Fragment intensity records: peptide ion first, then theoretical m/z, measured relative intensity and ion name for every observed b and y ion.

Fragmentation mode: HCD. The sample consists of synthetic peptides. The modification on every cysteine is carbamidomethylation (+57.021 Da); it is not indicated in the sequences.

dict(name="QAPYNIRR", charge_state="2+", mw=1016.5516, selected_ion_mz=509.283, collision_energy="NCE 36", peaks=[(175.119, 815, "y1"), (200.103, 169, "b2"), (297.156, 20, "b3"), (331.220, 25, "y2"), (361.209, 17, "y5²⁺"), (409.735, 1000, "y6²⁺"), (445.254, 228, "y7²⁺"), (558.347, 78, "y4"), (687.346, 21, "b6"), (721.410, 72, "y5"), (818.463, 476, "y6"), (843.447, 96, "b7"), (889.500, 48, "y7")])

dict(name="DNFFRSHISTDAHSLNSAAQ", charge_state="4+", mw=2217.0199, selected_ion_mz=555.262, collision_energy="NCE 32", peaks=[(147.076, 1000, "y1"), (218.114, 241, "y2"), (230.077, 74, "b2"), (452.707, 240, "b7²⁺"), (509.249, 141, "b8²⁺"), (510.236, 104, "b13³⁺"), (539.246, 198, "b14³⁺"), (552.765, 69, "b9²⁺"), (576.941, 130, "b15³⁺"), (614.955, 338, "b16³⁺"), (643.966, 563, "b17³⁺"), (660.802, 129, "b11²⁺"), (667.645, 45, "b18³⁺"), (696.321, 72, "b12²⁺"), (764.850, 94, "b13²⁺"), (808.366, 125, "b14²⁺"), (864.908, 69, "b15²⁺"), (904.406, 189, "b7"), (921.930, 146, "b16²⁺"), (965.446, 88, "b17²⁺"), (1000.964, 58, "b18²⁺")])

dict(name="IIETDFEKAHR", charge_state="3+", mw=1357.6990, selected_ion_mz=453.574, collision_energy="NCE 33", peaks=[(175.119, 448, "y1"), (227.175, 177, "b2"), (256.159, 32, "y4²⁺"), (312.178, 253, "y2"), (320.680, 29, "y5²⁺"), (356.218, 10, "b3"), (383.215, 525, "y3"), (394.214, 375, "y6²⁺"), (451.728, 289, "y7²⁺"), (502.251, 654, "y8²⁺"), (511.310, 601, "y4"), (566.773, 1000, "y9²⁺"), (623.315, 505, "y10²⁺"), (640.353, 439, "y5"), (787.421, 352, "y6"), (902.448, 324, "y7"), (1003.496, 268, "y8"), (1132.538, 57, "y9")])

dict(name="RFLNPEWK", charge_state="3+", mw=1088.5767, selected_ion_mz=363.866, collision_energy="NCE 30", peaks=[(147.113, 168, "y1"), (280.147, 445, "y4²⁺"), (304.177, 1000, "b2"), (333.192, 448, "y2"), (417.261, 684, "b3"), (462.235, 109, "y3"), (531.304, 370, "b4"), (559.287, 438, "y4")])

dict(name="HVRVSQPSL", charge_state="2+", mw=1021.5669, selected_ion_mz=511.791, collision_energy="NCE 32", peaks=[(110.071, 168, "Imm-H"), (132.102, 40, "y1"), (219.134, 93, "y2"), (237.135, 78, "b2"), (290.172, 19, "b5²⁺"), (316.187, 397, "y3"), (354.201, 501, "b6²⁺"), (393.236, 43, "b3"), (393.727, 24, "y7²⁺"), (402.727, 155, "b7²⁺"), (446.243, 252, "b8²⁺"), (492.304, 25, "b4"), (579.336, 83, "b5"), (707.395, 1000, "b6"), (786.447, 142, "y7"), (885.515, 129, "y8"), (891.480, 39, "b8")])

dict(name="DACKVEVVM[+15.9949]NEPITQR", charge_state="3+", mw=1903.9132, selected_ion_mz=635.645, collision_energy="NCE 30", peaks=[(175.119, 81, "y1"), (187.071, 35, "b2"), (303.178, 25, "y2"), (307.685, 128, "y5²⁺"), (347.102, 59, "b3"), (352.158, 8, "b6²⁺"), (401.692, 22, "b7²⁺"), (404.225, 129, "y3"), (451.226, 38, "b8²⁺"), (475.197, 35, "b4"), (502.745, 36, "y8²⁺"), (517.309, 54, "y4"), (524.744, 36, "b9²⁺"), (552.279, 10, "y9²⁺"), (574.265, 74, "b5"), (581.765, 8, "b10²⁺"), (614.362, 1000, "y5"), (646.286, 82, "b11²⁺"), (703.308, 165, "b6"), (743.405, 64, "y6"), (802.376, 249, "b7"), (857.448, 187, "y7"), (859.932, 22, "y14²⁺"), (901.445, 147, "b8"), (1004.483, 56, "y8"), (1048.480, 51, "b9"), (1162.523, 7, "b10"), (1291.566, 7, "b11")])

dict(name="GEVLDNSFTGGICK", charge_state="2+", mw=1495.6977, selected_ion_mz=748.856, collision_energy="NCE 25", peaks=[(147.113, 73, "y1"), (187.071, 387, "b2"), (286.140, 761, "b3"), (307.143, 295, "y2"), (399.224, 115, "b4"), (420.228, 37, "y3"), (477.249, 94, "y4"), (514.251, 73, "b5"), (534.270, 260, "y5"), (606.290, 126, "y11²⁺"), (628.294, 25, "b6"), (635.318, 311, "y6"), (655.824, 170, "y12²⁺"), (715.326, 52, "b7"), (782.387, 297, "y7"), (862.394, 10, "b8"), (869.419, 325, "y8"), (963.442, 9, "b9"), (983.461, 447, "y9"), (1077.485, 7, "b11"), (1098.488, 1000, "y10"), (1190.569, 18, "b12"), (1211.573, 575, "y11"), (1310.641, 57, "y12"), (1350.599, 25, "b13")])

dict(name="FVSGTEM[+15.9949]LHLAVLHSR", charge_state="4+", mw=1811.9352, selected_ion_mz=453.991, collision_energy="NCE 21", peaks=[(200.109, 10, "y3²⁺"), (247.144, 238, "b2"), (256.651, 8, "y4²⁺"), (262.151, 11, "y2"), (334.176, 11, "b3"), (398.245, 14, "y7²⁺"), (399.210, 36, "y3"), (441.240, 23, "y11³⁺"), (466.775, 23, "y8²⁺"), (474.922, 107, "y12³⁺"), (493.929, 107, "y13³⁺"), (512.294, 37, "y4"), (517.938, 15, "b14³⁺"), (522.940, 1000, "y14³⁺"), (555.963, 47, "y15³⁺"), (596.835, 44, "y10²⁺"), (611.362, 25, "y5"), (661.356, 103, "y11²⁺"), (682.399, 23, "y6"), (711.880, 109, "y12²⁺"), (740.390, 83, "y13²⁺"), (783.906, 42, "y14²⁺")])

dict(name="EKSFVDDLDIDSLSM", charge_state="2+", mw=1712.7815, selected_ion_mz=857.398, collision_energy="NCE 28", peaks=[(150.058, 244, "y1"), (237.090, 1000, "y2"), (258.145, 59, "b2"), (345.177, 39, "b3"), (350.174, 67, "y3"), (437.206, 32, "y4"), (492.245, 31, "b4"), (525.243, 39, "b9²⁺"), (552.233, 33, "y5"), (581.785, 20, "b10²⁺"), (591.314, 89, "b5"), (639.298, 98, "b11²⁺"), (665.317, 32, "y6"), (682.814, 167, "b12²⁺"), (706.341, 86, "b6"), (739.357, 23, "b13²⁺"), (780.344, 17, "y7"), (782.872, 90, "b14²⁺"), (821.368, 76, "b7"), (934.452, 84, "b8"), (1049.479, 221, "b9"), (1162.563, 120, "b10"), (1277.590, 122, "b11"), (1364.622, 205, "b12"), (1477.706, 135, "b13"), (1564.738, 16, "b14")])